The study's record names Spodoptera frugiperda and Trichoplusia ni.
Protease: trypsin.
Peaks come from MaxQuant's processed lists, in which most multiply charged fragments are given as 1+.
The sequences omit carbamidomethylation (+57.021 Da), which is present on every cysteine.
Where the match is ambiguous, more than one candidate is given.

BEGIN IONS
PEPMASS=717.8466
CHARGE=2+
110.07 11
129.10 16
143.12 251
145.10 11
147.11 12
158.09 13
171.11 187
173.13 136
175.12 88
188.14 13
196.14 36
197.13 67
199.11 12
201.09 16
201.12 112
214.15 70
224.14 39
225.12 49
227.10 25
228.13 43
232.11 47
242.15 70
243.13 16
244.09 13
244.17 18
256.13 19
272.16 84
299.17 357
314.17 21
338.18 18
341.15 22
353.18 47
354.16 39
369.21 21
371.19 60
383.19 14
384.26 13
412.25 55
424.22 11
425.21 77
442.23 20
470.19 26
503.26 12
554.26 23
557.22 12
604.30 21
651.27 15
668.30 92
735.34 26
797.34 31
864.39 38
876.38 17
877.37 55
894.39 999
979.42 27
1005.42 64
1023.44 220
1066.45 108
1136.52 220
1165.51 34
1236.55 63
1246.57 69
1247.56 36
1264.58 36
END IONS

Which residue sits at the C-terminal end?
R = arginine.

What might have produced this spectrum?
AVQLEPENESYR (prob. 99%)

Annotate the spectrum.
m/z 175.12: y1
m/z 338.18: y2
m/z 425.21: y3
m/z 554.26: y4
m/z 668.30: y5
m/z 797.34: y6
m/z 894.39: y7
m/z 1023.44: y8
m/z 1136.52: y9
m/z 1264.58: y10
m/z 171.11: b2
m/z 299.17: b3
m/z 412.25: b4
m/z 158.09: y1-NH3
m/z 651.27: y5-NH3
m/z 876.38: y7-H2O
m/z 877.37: y7-NH3
m/z 1005.42: y8-H2O
m/z 1246.57: y10-H2O
m/z 1247.56: y10-NH3
m/z 143.12: a2
m/z 384.26: a4
m/z 199.11: internal EP-CO
m/z 214.15: internal QL-CO
m/z 225.12: internal LE-H2O
m/z 227.10: internal EP
m/z 228.13: internal VQ
m/z 242.15: internal QL
m/z 243.13: internal LE
m/z 244.09: internal EN
m/z 341.15: internal PEN
m/z 353.18: internal QLE-H2O
m/z 371.19: internal QLE
m/z 470.19: internal EPEN
m/z 557.22: internal PENES

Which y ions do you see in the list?
y1, y2, y3, y4, y5, y6, y7, y8, y9 and y10.

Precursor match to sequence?
With a calculated m/z of 717.8466, the error comes to 0.0 ppm.